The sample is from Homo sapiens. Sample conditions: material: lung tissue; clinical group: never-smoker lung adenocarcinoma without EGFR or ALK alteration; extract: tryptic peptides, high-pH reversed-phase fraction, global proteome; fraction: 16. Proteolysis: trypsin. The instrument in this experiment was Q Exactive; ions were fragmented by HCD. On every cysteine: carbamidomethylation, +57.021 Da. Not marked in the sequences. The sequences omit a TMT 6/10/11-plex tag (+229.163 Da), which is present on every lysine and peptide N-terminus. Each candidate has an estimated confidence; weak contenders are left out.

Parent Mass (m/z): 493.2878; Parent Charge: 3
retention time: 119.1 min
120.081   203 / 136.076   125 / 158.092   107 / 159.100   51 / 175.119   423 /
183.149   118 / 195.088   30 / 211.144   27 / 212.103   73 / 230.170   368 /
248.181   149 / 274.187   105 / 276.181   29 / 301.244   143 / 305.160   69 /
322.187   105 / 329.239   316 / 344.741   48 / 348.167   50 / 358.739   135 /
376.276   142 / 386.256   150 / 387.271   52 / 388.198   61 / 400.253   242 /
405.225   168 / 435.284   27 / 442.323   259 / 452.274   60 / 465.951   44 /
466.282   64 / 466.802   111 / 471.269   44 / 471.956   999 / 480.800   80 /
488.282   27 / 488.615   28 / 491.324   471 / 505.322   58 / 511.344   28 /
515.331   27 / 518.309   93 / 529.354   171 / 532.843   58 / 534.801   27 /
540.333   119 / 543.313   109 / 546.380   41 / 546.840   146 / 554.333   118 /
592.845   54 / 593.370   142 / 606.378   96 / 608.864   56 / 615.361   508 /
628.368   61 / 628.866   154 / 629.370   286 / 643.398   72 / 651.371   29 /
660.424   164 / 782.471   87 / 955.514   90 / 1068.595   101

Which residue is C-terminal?
Arginine, R.

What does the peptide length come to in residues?
A total of 10 residues.

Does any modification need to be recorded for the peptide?
Reportable modification: yes; oxidation on M8.

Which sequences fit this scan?
VLSNRPIM(ox)FR
How sure: 99%

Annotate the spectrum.
parent-CH4SO³⁺ 471.956 | y5-CH4SO 615.361 | y1 175.119 | cleaved tag 230.170 | b1 329.239 | b2 442.323 | b5²⁺ 400.253 | immonium F 120.081 | b3 529.354 | y3-CH4SO 405.225 | a1 301.244 | y1-NH3 158.092 | y2 322.187 | y4-CH4SO 518.309 | b5-NH3 782.471 | b4 643.398 | y2-NH3 305.160 | b7²⁺ 505.322 | int(LSNR) 471.269 | b3-H2O 511.344

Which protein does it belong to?
Ras GTPase-activating protein-binding protein 1 (G3BP1, Q13283), residues 394 to 403.

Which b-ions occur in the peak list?
b1, b2, b3, b4, b5 and b7.

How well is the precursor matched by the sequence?
By calculation the m/z is 493.2885, which means an error of -1.5 ppm.

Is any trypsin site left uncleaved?
No, none.